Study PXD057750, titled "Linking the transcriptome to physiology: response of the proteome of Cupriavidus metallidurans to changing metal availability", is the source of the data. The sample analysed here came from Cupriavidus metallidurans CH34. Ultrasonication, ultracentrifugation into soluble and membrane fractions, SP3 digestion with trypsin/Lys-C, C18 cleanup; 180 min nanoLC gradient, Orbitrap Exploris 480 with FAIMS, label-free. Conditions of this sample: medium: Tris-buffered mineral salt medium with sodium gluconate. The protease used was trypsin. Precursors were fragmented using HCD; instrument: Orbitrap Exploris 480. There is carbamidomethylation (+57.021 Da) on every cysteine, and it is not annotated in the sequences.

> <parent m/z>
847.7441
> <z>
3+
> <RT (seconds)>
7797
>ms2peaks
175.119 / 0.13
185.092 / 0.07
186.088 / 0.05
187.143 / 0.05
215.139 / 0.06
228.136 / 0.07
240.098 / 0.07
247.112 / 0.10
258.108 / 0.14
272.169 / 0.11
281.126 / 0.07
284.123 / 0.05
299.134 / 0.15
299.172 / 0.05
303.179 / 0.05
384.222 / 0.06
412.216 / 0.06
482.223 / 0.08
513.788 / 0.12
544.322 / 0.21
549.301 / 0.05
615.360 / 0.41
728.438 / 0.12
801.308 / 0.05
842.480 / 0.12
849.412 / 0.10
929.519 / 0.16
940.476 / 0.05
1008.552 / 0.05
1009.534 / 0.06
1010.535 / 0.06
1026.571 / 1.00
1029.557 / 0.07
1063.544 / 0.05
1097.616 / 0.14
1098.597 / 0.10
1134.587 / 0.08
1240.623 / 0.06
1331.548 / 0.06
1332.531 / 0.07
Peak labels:
| m/z | ion |
|---|---|
| 1026.571 | y11 |
| 615.360 | y7 |
| 544.322 | y6 |
| 929.519 | y10 |
| 299.134 | internal PSN |
| 1097.616 | y12 |
| 175.119 | y1 |
| 513.788 | y11++ |
| 842.480 | y9 |
| 728.438 | y8 |
| 185.092 | internal PS |
| 281.126 | internal PSN-H2O |
| 228.136 | b3 |
| 1010.535 | y11-NH3 13C |
| 1331.548 | b12 |
| 1009.534 | y11-NH3 |
| 549.301 | y12++ |
| 303.179 | y3 |
| 801.308 | b7 |
| 1008.552 | y11-H2O |
| 299.172 | internal NIA |
Peptide matches:
- GLGYSCYIEACGLAPSNIAGALGAR (very high)
Modified residues: only the fixed ones
Formula: C109H173N31O35S2
Share of listed intensity explained: 69%
Backbone bonds with an ion: 12 of 24
From protein: Carbon-monoxide dehydrogenase, large subunt (coxL, Q1LRH6)
Species: Cupriavidus metallidurans
Measured neutral mass: 2540.210 Da
Order not fixed by the main ion series: G1-G3, Y4-Y7, I8-G12, G20-L22, G23-A24